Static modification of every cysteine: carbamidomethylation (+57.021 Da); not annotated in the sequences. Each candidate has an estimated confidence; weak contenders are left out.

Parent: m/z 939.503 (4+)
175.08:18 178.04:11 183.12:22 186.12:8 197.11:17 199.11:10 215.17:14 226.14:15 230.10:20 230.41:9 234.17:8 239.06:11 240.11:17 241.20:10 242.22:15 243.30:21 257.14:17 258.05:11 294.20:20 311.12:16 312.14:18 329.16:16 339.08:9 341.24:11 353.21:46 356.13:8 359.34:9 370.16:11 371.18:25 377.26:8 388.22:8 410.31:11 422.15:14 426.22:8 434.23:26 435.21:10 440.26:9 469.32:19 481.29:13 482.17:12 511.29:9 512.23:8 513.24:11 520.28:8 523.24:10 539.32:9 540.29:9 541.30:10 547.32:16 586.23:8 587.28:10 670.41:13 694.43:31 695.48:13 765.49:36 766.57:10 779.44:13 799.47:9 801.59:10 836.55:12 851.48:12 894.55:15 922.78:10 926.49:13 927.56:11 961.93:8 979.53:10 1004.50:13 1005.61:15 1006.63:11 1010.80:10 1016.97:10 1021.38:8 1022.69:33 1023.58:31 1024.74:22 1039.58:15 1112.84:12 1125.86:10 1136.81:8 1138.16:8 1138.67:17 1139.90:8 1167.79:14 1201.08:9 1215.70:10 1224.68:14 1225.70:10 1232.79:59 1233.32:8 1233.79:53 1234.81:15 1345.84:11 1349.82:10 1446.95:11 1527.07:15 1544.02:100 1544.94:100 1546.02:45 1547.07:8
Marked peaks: 175.08 [y1 +R], 377.26 [y3 +AM], 434.23 [y4 +G], 547.32 [y5 +L], 694.43 [y6 +F], 765.49 [y7 +A], 894.55 [y8 +E], 1022.69 [y9 +Q], 1232.79 [y11 +PI], 1345.84 [y12 +L], 1446.95 [y13 +T], 1544.02 [y14 +P], 1138.16 [y21²⁺], 243.30 [b2 +EL], 371.18 [b3 +Q], 926.49 [b8], 1039.58 [b9 +L], 1167.79 [b10 +Q], 359.34 [y3-H2O], 1215.70 [y11-NH3], 353.21 [b3-H2O], 481.29 [b4-H2O], 1021.38 [b9-H2O], 215.17 [a2], 1349.82 [b12-H2O or y25-H2O²⁺], 435.21 [y4 isotope], 695.48 [y6 isotope], 766.57 [y7 isotope], 1544.94 [y14 isotope]
Rank 1: ELQQPQDSLQLSLGNALFTKPTLPIQEAFLGAMR [99%]
Modified residues: none | Molecular formula: C168H272N44O51S | Matched intensity: 43% | Backbone bonds with an ion: 18 of 33 | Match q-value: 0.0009 | Residues the ladder does not order: E1-L2, Q4-S8, L11-L13, G14-K20, P24-I25, A32-M33

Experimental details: Proteolysis was carried out with trypsin. Frag. method: HCD. MS2 resolution: low (0.5 m/z tolerance).